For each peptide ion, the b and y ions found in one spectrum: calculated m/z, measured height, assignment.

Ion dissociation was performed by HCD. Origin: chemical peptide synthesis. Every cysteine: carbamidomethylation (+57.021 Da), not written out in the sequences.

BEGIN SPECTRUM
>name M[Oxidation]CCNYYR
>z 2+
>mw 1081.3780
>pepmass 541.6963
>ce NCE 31
No. M/Z RelativeIntensity assignment
1 175.12 310 y1
2 308.07 190 b2
3 338.18 320 y2
4 388.16 40 y5++
5 468.10 80 b3
6 468.18 100 y6++
7 501.25 210 y3
8 582.15 40 b4
9 615.29 460 y4
10 745.21 40 b5
11 775.32 999 y5
12 935.35 370 y6
END SPECTRUM

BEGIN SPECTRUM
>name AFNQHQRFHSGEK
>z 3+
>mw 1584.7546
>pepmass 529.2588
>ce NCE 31
No. M/Z RelativeIntensity assignment
1 147.11 110 y1
2 219.11 120 b2
3 333.18 20 y3
4 420.21 80 y4
5 430.72 40 y7++
6 441.72 30 b7++
7 461.21 10 b4
8 494.75 120 y8++
9 515.25 30 b8++
10 557.27 30 y5
11 563.28 310 y9++
12 583.78 30 b9++
13 598.27 20 b5
14 627.31 180 y10++
15 655.81 30 b11++
16 684.33 999 y11++
17 704.34 30 y6
18 720.33 210 b12++
19 726.33 20 b6
20 757.87 190 y12++
21 988.50 10 y8
END SPECTRUM

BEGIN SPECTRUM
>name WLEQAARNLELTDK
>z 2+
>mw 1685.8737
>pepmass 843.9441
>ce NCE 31
No. M/Z RelativeIntensity assignment
1 147.11 480 y1
2 262.14 739 y2
3 300.17 420 b2
4 363.19 909 y3
5 429.21 160 b3
6 476.27 599 y4
7 485.25 30 b8++
8 541.79 50 b9++
9 557.27 140 b4
10 605.31 170 y5
11 606.31 260 b10++
12 628.31 40 b5
13 629.84 290 y11++
14 662.85 90 b11++
15 694.36 400 y12++
16 750.90 260 y13++
17 832.44 30 y7
18 855.45 100 b7
19 969.49 110 b8
20 988.54 80 y8
21 1059.58 170 y9
22 1082.57 260 b9
23 1130.62 210 y10
24 1211.62 999 b10
25 1258.68 200 y11
26 1324.70 470 b11
27 1387.72 330 y12
28 1425.75 270 b12
29 1500.80 40 y13
30 1540.78 280 b13
END SPECTRUM

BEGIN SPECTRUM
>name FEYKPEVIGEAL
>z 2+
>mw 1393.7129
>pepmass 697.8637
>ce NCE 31
No. M/Z RelativeIntensity assignment
1 132.10 569 y1
2 203.14 999 y2
3 277.12 769 b2
4 332.18 40 y3
5 389.20 60 y4
6 440.18 190 b3
7 447.22 90 b7++
8 502.29 80 y5
9 503.77 50 b8++
10 532.28 90 b9++
11 568.28 60 b4
12 596.80 50 b10++
13 730.40 90 y7
14 794.37 180 b6
15 827.45 100 y8
16 893.44 799 b7
17 955.55 50 y9
18 1006.52 380 b8
19 1063.55 519 b9
20 1118.61 140 y10
21 1192.59 300 b10
22 1263.63 70 b11
END SPECTRUM

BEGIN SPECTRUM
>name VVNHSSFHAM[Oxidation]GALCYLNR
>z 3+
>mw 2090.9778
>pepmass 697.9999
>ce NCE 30
No. M/Z RelativeIntensity assignment
1 175.12 260 y1
2 199.14 490 b2
3 289.16 140 y2
4 313.19 60 b3
5 402.25 160 y3
6 454.72 400 b8++
7 490.24 250 b9++
8 563.76 140 b10++
9 565.31 350 y4
10 592.27 250 b11++
11 627.79 180 b12++
12 661.31 290 y11++
13 725.34 779 y5
14 764.35 50 b14++
15 771.38 310 b7
16 778.36 210 y13++
17 821.88 669 y14++
18 838.42 689 y6
19 890.41 549 y15++
20 909.46 210 y7
21 947.43 619 y16++
22 966.48 999 y8
23 1113.52 360 y9
24 1184.56 270 y10
25 1321.61 60 y11
END SPECTRUM

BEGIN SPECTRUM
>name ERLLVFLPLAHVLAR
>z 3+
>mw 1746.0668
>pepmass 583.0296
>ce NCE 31
No. M/Z RelativeIntensity assignment
1 175.12 50 y1
2 246.16 30 y2
3 286.15 10 b2
4 298.19 260 y5++
5 306.20 10 b5++
6 333.71 170 y6++
7 359.24 150 y3
8 379.73 70 b6++
9 390.25 40 y7++
10 436.27 150 b7++
11 438.77 999 y8++
12 458.31 250 y4
13 484.80 100 b8++
14 495.32 70 y9++
15 512.32 40 b4
16 568.85 20 y10++
17 576.86 20 b10++
18 595.37 410 y5
19 611.39 290 b5
20 645.39 100 b11++
21 666.40 380 y6
22 694.92 40 b12++
23 731.47 10 y13++
24 758.46 599 b6
25 779.49 150 y7
26 871.54 579 b7
27 876.54 649 y8
28 989.63 20 y9
29 1081.68 40 b9
30 1152.71 90 b10
END SPECTRUM

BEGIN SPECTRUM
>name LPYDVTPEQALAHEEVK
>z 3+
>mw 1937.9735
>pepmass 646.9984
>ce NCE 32
No. M/Z RelativeIntensity assignment
1 147.11 320 y1
2 211.14 320 b2
3 246.18 430 y2
4 321.17 110 y5++
5 356.68 90 y6++
6 374.21 60 b3
7 375.22 90 y3
8 413.23 120 y7++
9 448.75 80 y8++
10 489.23 170 b4
11 504.27 360 y4
12 512.77 70 y9++
13 588.30 160 b5
14 625.82 999 y11++
15 641.33 450 y5
16 676.35 430 y12++
17 689.35 300 b6
18 712.36 569 y6
19 725.88 80 y13++
20 782.89 20 b14++
21 783.39 250 y14++
22 825.45 340 y7
23 847.41 40 b15++
24 864.93 180 y15++
25 896.48 320 y8
26 913.45 50 y16++
27 915.45 110 b8
28 1024.54 100 y9
29 1043.50 40 b9
30 1114.54 50 b10
31 1153.58 60 y10
32 1250.64 400 y11
33 1351.69 70 y12
END SPECTRUM

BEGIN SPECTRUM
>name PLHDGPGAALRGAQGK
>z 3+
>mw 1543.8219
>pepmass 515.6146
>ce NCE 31
No. M/Z RelativeIntensity assignment
1 147.11 234 y1
2 204.13 170 y2
3 211.14 128 b2
4 332.19 43 y3
5 348.20 170 b3
6 373.19 43 b8++
7 460.25 43 y5
8 463.23 149 b4
9 513.30 234 y11++
10 520.25 43 b5
11 541.81 829 y12++
12 599.32 978 y13++
13 607.33 64 b13++
14 667.85 999 y14++
15 671.35 64 b14++
16 674.33 21 b7
17 699.87 85 b15++
18 724.39 128 y15++
19 745.36 21 b8
20 800.47 106 y8
21 816.40 64 b9
22 871.51 21 y9
23 928.53 43 y10
24 1025.59 21 y11
25 1082.61 106 y12
26 1197.63 64 y13
END SPECTRUM

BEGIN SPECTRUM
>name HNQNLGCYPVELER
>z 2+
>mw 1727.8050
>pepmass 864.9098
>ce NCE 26
No. M/Z RelativeIntensity assignment
1 175.12 230 y1
2 252.11 999 b2
3 304.16 100 y2
4 380.17 200 b3
5 417.25 220 y3
6 494.21 220 b4
7 546.29 120 y4
8 607.29 490 b5
9 645.36 20 y5
10 664.32 90 b6
11 739.36 20 y12++
12 742.41 519 y6
13 796.38 180 y13++
14 824.35 140 b7
15 905.47 250 y7
16 987.41 220 b8
17 1065.50 160 y8
18 1122.52 809 y9
19 1183.53 50 b10
20 1235.61 260 y10
21 1312.57 90 b11
22 1349.65 340 y11
23 1425.66 20 b12
24 1477.71 450 y12
25 1554.70 80 b13
26 1591.75 240 y13
END SPECTRUM

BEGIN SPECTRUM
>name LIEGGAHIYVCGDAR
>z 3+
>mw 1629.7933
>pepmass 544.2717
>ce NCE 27
No. M/Z RelativeIntensity assignment
1 227.18 150 b2
2 246.16 170 y2
3 356.22 10 b3
4 418.20 20 y4
5 545.76 60 y9++
6 578.24 60 y5
7 609.79 30 y11++
8 638.30 210 y12++
9 677.30 40 y6
10 678.36 10 b7
11 702.82 999 y13++
12 759.36 200 y14++
13 840.37 140 y7
14 953.45 60 y8
15 1090.51 10 y9
END SPECTRUM

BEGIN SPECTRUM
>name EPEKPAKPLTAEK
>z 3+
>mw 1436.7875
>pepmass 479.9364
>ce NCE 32
No. M/Z RelativeIntensity assignment
1 147.11 210 y1
2 227.10 50 b2
3 276.16 100 y2
4 329.69 899 y6++
5 347.19 140 y3
6 393.74 40 y7++
7 448.24 529 y4
8 477.78 270 y9++
9 541.83 100 y10++
10 561.32 320 y5
11 646.35 40 b12++
12 652.33 10 b6
13 654.88 20 y12++
14 658.38 999 y6
15 786.47 50 y7
16 857.51 40 y8
17 954.56 70 y9
END SPECTRUM

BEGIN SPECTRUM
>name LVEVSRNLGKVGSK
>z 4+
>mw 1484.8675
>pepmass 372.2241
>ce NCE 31
No. M/Z RelativeIntensity assignment
1 147.11 280 y1
2 195.62 20 y4++
3 213.16 130 b2
4 234.14 180 y2
5 259.67 40 y5++
6 288.18 40 y6++
7 291.17 649 y3
8 342.20 30 b3
9 344.72 50 y7++
10 349.21 20 y10+++
11 382.23 90 y11+++
12 390.23 519 y4
13 425.25 40 y12+++
14 447.26 50 b13+++
15 458.27 60 y13+++
16 479.79 30 y9++
17 518.33 120 y5
18 523.31 749 y10++
19 572.84 999 y11++
20 575.35 310 y6
21 637.36 899 y12++
22 802.48 30 y8
END SPECTRUM